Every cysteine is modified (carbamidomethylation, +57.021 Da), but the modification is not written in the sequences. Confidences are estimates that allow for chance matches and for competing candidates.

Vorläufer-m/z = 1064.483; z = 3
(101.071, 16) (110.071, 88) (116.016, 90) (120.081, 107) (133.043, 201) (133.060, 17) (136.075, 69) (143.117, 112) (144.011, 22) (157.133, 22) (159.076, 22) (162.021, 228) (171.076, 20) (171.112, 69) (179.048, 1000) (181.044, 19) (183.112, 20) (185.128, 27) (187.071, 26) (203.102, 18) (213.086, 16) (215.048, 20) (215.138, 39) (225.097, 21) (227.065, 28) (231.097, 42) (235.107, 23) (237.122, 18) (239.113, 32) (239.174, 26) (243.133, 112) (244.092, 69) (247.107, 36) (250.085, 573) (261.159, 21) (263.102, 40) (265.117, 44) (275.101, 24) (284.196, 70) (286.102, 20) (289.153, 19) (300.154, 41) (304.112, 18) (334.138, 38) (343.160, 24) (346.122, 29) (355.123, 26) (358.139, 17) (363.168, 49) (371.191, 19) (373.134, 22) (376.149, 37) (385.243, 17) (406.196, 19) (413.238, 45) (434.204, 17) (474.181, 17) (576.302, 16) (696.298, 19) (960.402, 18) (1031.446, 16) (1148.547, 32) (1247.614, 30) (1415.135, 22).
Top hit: GILEYTEDQVVSTDFTGDTHSSIFDALAC
How sure: strong, 90%
PTMs: only the fixed ones
Chemical formula: C138H207N33O52S
Protein match: Glyceraldehyde-3-phosphate dehydrogenase (Bm5699, A0A0J9XXM8)
Position in protein: 306-334
Observed mass: 3190.427 Da
Residues the ladder does not order: G1-I2, T6-V10, S12-I23, F24-D25
Peak assignments: 179.048 -> y1+, 250.085 -> y2+, 363.168 -> y3+, 434.204 -> y4+, 696.298 -> y6+, 171.112 -> b2+, 284.196 -> b3+, 413.238 -> b4+, 576.302 -> b5+, 1148.547 -> b10+, 1247.614 -> b11+, 1415.135 -> b26++, 143.117 -> a2+, 385.243 -> a4+, 157.133 -> int. AL-CO, 159.076 -> int. TG, 185.128 -> int. AL, 187.071 -> int. DA, 203.102 -> int. TE-CO, 213.086 -> int. TE-H2O, 215.138 -> int. LE-CO, 225.097 -> int. HS, 231.097 -> int. TE, 235.107 -> int. DF-CO, 237.122 -> int. YT-CO, 239.113 -> int. TH, 243.133 -> int. LE, 244.092 -> int. DQ, 247.107 -> int. YT-H2O, 261.159 -> int. IF, 263.102 -> int. DF, 265.117 -> int. YT, 286.102 -> int. STD-H2O, 300.154 -> int. DAL, 304.112 -> int. STD, 334.138 -> int. FDA, 343.160 -> int. DQV, 346.122 -> int. TED, 355.123 -> int. EDQ-H2O, 371.191 -> int. DALA, 373.134 -> int. EDQ, 406.196 -> int. LEY, 474.181 -> int. TEDQ, 101.071 -> Imm-Q, 110.071 -> Imm-H, 120.081 -> Imm-F, 133.043 -> Imm-C(cam), 136.075 -> Imm-Y

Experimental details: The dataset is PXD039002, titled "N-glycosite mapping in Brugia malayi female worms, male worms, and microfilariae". The material is from Brugia malayi. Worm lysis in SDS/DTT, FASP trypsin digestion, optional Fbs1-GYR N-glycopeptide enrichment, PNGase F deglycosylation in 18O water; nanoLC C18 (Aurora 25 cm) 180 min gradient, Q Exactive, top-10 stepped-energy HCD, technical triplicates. The sample: material: microfilariae; time: microfilariae; treatment: PNGase F deglycosylation in 18O water; extract: total tryptic peptides (no enrichment). Proteins were cut into peptides with trypsin. Note that the data were acquired on Q Exactive with HCD fragmentation.